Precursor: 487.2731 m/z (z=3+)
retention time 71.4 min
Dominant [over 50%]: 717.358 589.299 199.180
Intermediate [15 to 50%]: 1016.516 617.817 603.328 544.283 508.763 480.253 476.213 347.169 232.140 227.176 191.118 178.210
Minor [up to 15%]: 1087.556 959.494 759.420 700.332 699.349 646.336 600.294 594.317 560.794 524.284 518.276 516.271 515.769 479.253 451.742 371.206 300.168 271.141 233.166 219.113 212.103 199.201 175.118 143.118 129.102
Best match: KM(ox)DKTIPEGRIR
Probability correct: 0.40
Annotation: 1016.516 [b9] | 508.763 [b9²⁺] | 480.253 [b8²⁺] | 959.494 [b8] | 175.118 [y1]

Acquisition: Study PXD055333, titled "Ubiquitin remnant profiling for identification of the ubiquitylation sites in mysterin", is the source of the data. The sample is from Homo sapiens. Recorded for this sample: strain: HEK293T; material: cells; genotype: mysterin RING finger mutant (H4014N) overexpression; extract: K-ε-GG ubiquitin remnant peptide enrichment. Peptides were produced with trypsin as the protease. Acquisition details: instrument Orbitrap Fusion Lumos, fragmentation HCD.